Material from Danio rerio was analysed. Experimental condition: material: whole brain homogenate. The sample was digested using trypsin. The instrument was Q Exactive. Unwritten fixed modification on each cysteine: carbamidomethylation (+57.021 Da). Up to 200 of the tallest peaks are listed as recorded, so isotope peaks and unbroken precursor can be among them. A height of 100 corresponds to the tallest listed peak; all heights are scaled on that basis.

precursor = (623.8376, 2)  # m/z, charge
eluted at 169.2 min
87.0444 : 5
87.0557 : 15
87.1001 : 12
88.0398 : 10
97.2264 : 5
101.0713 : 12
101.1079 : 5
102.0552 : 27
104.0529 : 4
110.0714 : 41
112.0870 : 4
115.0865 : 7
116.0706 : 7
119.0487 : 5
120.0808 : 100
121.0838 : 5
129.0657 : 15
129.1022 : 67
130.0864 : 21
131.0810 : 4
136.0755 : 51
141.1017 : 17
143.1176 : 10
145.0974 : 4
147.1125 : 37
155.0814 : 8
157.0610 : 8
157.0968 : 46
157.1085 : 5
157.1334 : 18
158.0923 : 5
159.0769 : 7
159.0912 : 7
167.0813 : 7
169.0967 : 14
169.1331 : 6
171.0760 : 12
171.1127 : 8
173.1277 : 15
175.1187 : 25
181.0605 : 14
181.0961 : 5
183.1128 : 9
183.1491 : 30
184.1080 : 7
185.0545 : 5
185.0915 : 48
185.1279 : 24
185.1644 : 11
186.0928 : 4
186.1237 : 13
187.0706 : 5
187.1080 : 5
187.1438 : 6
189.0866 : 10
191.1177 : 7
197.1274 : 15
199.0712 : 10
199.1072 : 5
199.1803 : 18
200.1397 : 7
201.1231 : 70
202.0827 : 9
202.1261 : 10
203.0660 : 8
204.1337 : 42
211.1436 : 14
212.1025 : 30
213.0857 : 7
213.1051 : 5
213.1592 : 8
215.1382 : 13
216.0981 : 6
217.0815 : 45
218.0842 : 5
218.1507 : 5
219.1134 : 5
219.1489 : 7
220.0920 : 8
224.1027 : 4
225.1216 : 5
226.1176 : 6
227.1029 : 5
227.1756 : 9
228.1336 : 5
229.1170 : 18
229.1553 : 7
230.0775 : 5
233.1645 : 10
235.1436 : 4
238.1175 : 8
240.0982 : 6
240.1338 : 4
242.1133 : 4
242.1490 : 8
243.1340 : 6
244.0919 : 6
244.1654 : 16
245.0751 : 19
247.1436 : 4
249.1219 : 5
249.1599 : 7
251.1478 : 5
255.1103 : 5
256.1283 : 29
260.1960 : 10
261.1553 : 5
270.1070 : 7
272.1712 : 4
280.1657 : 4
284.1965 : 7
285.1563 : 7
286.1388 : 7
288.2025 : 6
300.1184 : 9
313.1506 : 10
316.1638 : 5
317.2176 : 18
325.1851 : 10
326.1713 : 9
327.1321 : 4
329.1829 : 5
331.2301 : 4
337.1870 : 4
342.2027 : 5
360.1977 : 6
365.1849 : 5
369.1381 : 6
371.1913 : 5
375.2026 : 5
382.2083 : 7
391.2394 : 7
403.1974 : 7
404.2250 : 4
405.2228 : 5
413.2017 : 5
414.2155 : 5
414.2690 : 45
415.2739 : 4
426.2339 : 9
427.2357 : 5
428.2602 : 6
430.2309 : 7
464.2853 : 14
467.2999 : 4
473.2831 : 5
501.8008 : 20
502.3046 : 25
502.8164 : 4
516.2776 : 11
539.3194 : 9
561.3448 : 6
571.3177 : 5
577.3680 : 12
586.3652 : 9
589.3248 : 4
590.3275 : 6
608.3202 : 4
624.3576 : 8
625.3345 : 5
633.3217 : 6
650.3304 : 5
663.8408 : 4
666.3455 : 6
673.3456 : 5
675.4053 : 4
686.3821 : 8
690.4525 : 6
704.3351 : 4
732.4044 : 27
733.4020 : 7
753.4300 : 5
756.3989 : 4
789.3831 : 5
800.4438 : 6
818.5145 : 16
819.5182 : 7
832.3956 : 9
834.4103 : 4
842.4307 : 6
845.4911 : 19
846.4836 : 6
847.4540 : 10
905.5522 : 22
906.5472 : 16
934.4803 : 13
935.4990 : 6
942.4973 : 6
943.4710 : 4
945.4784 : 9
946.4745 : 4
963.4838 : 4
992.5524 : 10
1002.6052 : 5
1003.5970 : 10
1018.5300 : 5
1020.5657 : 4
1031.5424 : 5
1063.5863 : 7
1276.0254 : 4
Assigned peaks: y1 +K 147.11, y2 +G 204.13, y3 +I 317.22, y4 +F 464.29, y5 +L 577.37, y6 +L 690.45, y8 +GA 818.51, y10 +PS 1002.61, y10 2+ 501.80, b2 +DE 245.08, y1-H2O 129.10, y1-NH3 130.09, y2-H2O 186.12, y2-NH3 187.11, a1 88.04, a2 217.08, internal SGA 216.10, internal PSG-H2O 224.10, internal PSG 242.11, internal GAL 242.15, internal PSGA 313.15, internal SGAL 329.18, internal PSGAL 426.23, internal PSGALL 539.32, imm. K 101.11, imm. E 102.06, imm. F 120.08, imm. F isotope 121.08, a2 isotope 218.08, internal PSGAL isotope 427.24, y10 2+ isotope 502.30, y8 isotope 819.52
Putative peptide: DEPSGALLFIGK [firm, 99%]
Mods: none
Precursor mass error: +0.1 ppm
Explained intensity: 27%
Source protein: Pigment epithelium-derived factor precursor (serpinf1, Q66I20)
Location: 388-399
Taxon: Danio rerio